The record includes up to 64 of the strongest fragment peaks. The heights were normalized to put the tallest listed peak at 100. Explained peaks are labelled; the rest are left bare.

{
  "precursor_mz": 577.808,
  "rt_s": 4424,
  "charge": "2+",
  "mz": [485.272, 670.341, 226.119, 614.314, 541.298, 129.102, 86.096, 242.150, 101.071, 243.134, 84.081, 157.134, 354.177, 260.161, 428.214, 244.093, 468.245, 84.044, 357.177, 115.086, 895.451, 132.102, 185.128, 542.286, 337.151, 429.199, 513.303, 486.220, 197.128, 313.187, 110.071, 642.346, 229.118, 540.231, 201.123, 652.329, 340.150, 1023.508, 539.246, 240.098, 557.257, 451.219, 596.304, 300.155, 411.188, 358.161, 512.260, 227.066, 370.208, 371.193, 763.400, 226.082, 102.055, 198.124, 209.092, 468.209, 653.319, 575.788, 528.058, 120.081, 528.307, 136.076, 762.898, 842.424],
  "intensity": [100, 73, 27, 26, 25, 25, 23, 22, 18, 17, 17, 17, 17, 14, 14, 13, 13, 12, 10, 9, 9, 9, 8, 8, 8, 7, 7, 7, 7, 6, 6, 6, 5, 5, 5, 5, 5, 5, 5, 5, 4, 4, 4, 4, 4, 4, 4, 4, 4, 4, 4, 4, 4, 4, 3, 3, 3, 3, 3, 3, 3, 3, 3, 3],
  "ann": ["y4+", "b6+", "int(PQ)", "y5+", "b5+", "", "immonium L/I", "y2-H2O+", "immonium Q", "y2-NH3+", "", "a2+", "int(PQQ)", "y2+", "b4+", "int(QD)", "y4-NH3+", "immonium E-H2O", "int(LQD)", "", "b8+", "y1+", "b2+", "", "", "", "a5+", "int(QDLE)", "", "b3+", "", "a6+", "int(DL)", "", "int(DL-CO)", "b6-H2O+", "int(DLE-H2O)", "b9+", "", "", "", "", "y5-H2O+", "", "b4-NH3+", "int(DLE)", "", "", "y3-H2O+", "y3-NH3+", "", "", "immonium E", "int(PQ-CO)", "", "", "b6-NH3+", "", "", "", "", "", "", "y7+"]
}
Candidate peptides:
  ALQDLEPQQL [99%]
Modifications: none
Intensity explained: 78%
Bonds covered: 7 of 9
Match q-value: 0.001
Source protein: Integrator complex subunit 1 (INTS1, Q8N201)
Protein's organism: Homo sapiens
Precursor neutral mass: 1153.601 Da
Stretches of unproven order: A1-L2, P7-Q8

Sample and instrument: In terms of species, the sample is from Homo sapiens. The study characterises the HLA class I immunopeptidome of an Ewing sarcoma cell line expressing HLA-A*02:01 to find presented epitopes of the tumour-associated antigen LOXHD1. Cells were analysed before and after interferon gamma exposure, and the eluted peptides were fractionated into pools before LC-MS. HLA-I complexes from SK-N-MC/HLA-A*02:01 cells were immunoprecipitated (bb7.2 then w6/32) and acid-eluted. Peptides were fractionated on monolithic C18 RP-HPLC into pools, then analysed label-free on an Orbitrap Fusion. Sample conditions: run type: fraction series; strain: SK-N-MC expressing HLA-A*02:01; material: cells; health: Ewing sarcoma; treatment: interferon gamma; dose: 100 IU/mL; time: 24 h; extract: HLA class I peptides (bb7.2 immunoprecipitation); fraction: 9. Enzyme field: none; sample not digested. Fragmentation by HCD; spectra measured on Orbitrap Fusion.